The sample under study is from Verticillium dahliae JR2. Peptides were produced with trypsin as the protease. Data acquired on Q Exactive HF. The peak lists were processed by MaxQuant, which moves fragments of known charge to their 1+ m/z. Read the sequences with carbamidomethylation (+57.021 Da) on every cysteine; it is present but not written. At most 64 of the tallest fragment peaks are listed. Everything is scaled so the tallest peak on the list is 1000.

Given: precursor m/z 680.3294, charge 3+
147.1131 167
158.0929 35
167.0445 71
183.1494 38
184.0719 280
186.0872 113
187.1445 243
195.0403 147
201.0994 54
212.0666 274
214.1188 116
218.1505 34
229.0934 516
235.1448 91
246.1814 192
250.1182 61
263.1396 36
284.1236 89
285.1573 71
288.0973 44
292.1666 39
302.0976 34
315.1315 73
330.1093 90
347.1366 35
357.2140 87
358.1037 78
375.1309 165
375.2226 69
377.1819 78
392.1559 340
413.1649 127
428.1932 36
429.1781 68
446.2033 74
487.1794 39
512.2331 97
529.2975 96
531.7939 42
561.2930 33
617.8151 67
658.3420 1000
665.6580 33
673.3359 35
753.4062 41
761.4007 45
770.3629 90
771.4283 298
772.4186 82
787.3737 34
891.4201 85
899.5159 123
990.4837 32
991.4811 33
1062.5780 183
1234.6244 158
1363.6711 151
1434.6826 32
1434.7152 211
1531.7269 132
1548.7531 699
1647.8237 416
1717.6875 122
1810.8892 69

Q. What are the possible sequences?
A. NNYVNAEGDYKLPADEVK
Estimated confidence: 99%

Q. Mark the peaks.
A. y1 = 147.11, y2 = 246.18, y3 = 375.22, y5 = 561.29, y6 = 658.34, y7 = 771.43, y8 = 899.52, y9 = 1062.58, y9^2 = 531.79, y11 = 1234.62, y11^2 = 617.82, y12 = 1363.67, y13 = 1434.72, y14 = 1548.75, y15 = 1647.82, y16 = 1810.89, b2 = 229.09, b3 = 392.16, y3-H2O = 357.21, y7-H2O = 753.41, y12-H2O^2 = 673.34, b2-NH3 = 212.07, b3-NH3 = 375.13, b14-H2O = 1531.73, a2 = 201.10, int. NA-CO = 158.09, int. NA = 186.09, int. VN = 214.12, int. YV-CO = 235.14, int. YV = 263.14, int. PAD = 284.12, int. VNA = 285.16, int. YK = 292.17, int. EGD = 302.10, int. NAE = 315.13, int. NYV = 377.18, int. PADE = 413.16, int. PADEV = 512.23